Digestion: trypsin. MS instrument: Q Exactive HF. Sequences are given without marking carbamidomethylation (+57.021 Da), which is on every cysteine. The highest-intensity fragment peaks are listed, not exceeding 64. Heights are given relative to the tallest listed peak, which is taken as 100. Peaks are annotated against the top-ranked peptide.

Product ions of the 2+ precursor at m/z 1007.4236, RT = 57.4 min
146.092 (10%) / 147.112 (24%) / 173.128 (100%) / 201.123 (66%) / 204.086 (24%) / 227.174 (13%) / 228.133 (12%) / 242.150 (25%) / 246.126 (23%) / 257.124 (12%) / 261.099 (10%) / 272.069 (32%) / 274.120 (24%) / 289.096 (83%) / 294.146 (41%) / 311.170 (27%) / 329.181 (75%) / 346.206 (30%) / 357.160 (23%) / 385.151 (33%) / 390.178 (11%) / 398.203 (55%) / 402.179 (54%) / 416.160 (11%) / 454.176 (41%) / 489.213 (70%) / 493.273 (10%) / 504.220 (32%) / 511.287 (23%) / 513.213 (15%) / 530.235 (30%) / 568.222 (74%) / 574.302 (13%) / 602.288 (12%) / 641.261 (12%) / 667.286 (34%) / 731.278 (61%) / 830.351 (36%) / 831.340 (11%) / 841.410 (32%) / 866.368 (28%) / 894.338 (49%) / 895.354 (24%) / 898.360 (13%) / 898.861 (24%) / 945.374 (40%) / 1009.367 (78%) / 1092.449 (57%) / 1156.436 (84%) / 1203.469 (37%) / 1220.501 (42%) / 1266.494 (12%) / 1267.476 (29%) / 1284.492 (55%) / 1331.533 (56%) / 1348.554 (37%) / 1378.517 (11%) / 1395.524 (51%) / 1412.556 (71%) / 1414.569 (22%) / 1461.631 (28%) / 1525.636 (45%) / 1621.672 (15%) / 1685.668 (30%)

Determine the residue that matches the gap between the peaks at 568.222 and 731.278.
The interval measures 163.056 and matches tyrosine (Y), residue mass 163.063.

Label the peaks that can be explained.
147.112 = y1; 294.146 = y2; 454.176 = y3; 568.222 = y4; 731.278 = y5; 894.338 = y6; 1009.367 = y7; 1156.436 = y8; 1284.492 = y9; 1412.556 = y10; 1525.636 = y11; 1685.668 = y12; 201.123 = b2; 329.181 = b3; 489.213 = b4; 602.288 = b5; 390.178 = y3-CH4SO; 504.220 = y4-CH4SO; 667.286 = y5-CH4SO; 830.351 = y6-CH4SO; 945.374 = y7-CH4SO; 1220.501 = y9-CH4SO; 1266.494 = y9-H2O; 1267.476 = y9-NH3; 1348.554 = y10-CH4SO; 1395.524 = y10-NH3; 1461.631 = y11-CH4SO; 1621.672 = y12-CH4SO; 898.360 = y13-H2O^2+; 898.861 = y13-NH3^2+; 311.170 = b3-H2O; 173.128 = a2; 574.302 = a5; 228.133 = internal-VQ; 242.150 = internal-IQ; 246.126 = internal-CI-CO; 257.124 = internal-QQ; 261.099 = internal-QC-CO; 274.120 = internal-CI; 289.096 = internal-QC; 402.179 = internal-QCI; 530.235 = internal-QCIQ

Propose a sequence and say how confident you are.
TVQCIQQFDYYNCM[+15.9949]K
Conf.: highly likely, 90%
Not ruled out: none in contention

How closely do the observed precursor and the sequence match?
Against the calculated m/z of 1007.4288, the error is -5.2 ppm.

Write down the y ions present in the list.
y1, y2, y3, y4, y5, y6, y7, y8, y9, y10, y11 and y12.